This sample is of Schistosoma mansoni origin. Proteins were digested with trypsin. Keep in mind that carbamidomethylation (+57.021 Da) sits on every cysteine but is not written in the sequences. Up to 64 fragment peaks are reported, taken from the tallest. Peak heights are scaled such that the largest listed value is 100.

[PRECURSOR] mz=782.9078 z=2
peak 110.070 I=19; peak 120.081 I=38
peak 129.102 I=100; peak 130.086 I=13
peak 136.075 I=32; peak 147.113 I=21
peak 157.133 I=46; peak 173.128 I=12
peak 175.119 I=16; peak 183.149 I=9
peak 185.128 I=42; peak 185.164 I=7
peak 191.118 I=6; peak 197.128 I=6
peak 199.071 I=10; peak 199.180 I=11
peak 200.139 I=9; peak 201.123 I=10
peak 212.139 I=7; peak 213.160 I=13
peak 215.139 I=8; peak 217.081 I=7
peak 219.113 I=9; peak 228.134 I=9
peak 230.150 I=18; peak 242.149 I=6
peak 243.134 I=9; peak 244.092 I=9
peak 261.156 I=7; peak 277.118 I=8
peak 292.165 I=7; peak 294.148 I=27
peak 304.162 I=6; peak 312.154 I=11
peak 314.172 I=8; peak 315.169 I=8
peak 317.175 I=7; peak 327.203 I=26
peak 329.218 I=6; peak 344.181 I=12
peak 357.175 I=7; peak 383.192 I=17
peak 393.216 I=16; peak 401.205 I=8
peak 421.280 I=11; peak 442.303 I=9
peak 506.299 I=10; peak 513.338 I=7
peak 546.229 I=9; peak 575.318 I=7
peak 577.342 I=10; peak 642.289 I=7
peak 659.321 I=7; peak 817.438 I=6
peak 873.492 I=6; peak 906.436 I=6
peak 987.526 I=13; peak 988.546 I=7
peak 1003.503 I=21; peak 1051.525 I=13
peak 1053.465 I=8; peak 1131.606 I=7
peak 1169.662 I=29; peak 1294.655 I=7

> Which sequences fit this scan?
ALESINSCLALVM(ox)K
Conf.: near certain

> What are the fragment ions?
147.113: y1; 294.148: y2; 393.216: y3; 506.299: y4; 577.342: y5; 1051.525: y9; 185.128: b2; 314.172: b3; 401.205: b4; 129.102: y1-H2O; 130.086: y1-NH3; 277.118: y2-NH3; 329.218: y3-CH4SO; 442.303: y4-CH4SO; 513.338: y5-CH4SO; 873.492: y8-CH4SO; 987.526: y9-CH4SO; 383.192: b4-H2O; 157.133: a2; 315.169: internal-SIN
Probably co-isolated: TKFEDDFAVYKGELESNNIK, charge 3, m/z 783.05; its peaks: 230.150: b2; 575.318: y5; 817.438: y7; 1003.503: y9; 1131.606: y10; 1294.655: y11